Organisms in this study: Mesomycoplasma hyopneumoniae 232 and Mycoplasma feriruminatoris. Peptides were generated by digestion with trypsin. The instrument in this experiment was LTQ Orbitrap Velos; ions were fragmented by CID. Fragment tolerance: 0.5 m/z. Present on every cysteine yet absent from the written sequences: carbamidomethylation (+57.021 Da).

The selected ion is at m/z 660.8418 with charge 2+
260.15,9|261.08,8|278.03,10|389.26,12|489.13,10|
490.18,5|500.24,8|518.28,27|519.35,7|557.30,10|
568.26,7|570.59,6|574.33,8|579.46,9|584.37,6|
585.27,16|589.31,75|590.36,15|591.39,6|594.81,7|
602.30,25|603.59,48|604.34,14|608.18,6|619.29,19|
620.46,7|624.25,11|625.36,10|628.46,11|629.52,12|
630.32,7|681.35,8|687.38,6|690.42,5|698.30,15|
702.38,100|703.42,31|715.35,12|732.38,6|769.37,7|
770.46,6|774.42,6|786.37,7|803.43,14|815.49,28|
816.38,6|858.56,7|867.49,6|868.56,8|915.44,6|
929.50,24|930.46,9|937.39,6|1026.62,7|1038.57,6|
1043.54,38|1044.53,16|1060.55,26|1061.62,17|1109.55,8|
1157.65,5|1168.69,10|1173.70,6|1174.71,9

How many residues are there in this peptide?
The peptide has 11 residues.

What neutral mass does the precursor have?
The expression (m/z − 1.00728) × 2 evaluates to 1319.669 Da.

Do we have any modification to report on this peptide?
No, none.

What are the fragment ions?
389.26 is y3 +IEK; 518.28 is y4 +E; 589.31 is y5 +A; 702.38 is y6 +L; 815.49 is y7 +L; 929.50 is y8 +N; 1043.54 is y9 +N; 1157.65 is y10 +N; 579.46 is y10++; 278.03 is b2 +YN; 619.29 is b5 +NNL; 732.38 is b6 +L; 803.43 is b7 +A; 1174.71 is b10 +EIE; 500.24 is y4-H2O; 1026.62 is y9-NH3; 260.15 is b2-H2O; 489.13 is b4-NH3; 602.30 is b5-NH3; 715.35 is b6-NH3; 786.37 is b7-NH3; 915.44 is b8-NH3; 519.35 is y4 iso1; 590.36 is y5 iso1; 620.46 is b5 iso1; 703.42 is y6 iso1; 816.38 is y7 iso1; 930.46 is y8 iso1; 1044.53 is y9 iso1

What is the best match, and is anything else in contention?
* YNNNLLAEIEK [confident, 98%]

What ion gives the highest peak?
The peak at m/z 702.38 is the ion y6, which here means the last 6 residues (LAEIEK), charge 1+.

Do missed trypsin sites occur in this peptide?
No missed sites.

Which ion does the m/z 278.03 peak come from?
Peak at m/z 278.03, assigned b2: the first 2 residues (YN), charge 1+.

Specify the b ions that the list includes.
b2, b5, b6, b7 and b10.